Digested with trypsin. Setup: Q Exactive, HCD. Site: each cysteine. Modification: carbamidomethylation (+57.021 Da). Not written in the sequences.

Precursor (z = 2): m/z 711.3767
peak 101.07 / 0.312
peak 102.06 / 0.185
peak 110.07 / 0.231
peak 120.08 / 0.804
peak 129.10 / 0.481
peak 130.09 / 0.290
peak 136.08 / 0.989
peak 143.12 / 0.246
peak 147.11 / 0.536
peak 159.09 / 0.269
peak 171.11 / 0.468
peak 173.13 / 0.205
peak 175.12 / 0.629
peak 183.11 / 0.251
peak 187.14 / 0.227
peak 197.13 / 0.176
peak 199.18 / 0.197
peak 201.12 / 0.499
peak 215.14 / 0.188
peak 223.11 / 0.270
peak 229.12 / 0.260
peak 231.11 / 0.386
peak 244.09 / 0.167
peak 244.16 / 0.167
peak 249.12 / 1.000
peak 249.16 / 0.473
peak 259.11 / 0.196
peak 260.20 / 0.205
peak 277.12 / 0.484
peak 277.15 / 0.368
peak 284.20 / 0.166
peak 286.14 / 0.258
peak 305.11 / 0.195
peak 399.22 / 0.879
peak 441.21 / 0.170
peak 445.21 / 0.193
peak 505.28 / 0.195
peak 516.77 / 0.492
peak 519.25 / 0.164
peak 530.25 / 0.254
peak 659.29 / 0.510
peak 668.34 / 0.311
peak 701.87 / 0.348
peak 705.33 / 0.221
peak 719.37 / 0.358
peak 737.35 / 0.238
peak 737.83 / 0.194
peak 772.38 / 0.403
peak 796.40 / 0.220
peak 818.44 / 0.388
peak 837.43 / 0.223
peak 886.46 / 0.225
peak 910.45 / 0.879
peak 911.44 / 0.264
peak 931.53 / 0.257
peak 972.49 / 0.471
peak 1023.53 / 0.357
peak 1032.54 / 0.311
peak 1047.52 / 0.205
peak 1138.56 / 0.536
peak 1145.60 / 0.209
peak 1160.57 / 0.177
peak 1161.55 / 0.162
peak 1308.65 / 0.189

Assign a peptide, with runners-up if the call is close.
LGLDINQYNMLK
Conf.: 99%

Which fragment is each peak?
101.07  Imm-Q
129.10  y1-H2O
130.09  y1-NH3
136.08  Imm-Y
143.12  a2
147.11  y1
171.11  b2
260.20  y2
284.20  b3
286.14  internal GLD
399.22  b4
505.28  y4
668.34  y5
796.40  y6
910.45  y7
1023.53  y8
1138.56  y9
1308.65  y11
Probable second peptide in the scan: EFLSYQDSGMSLIEMSHR/3 at m/z 710.66, with y1 175.12, b2 277.12, y4 530.25, y5 659.29, y6 772.38, y8 972.49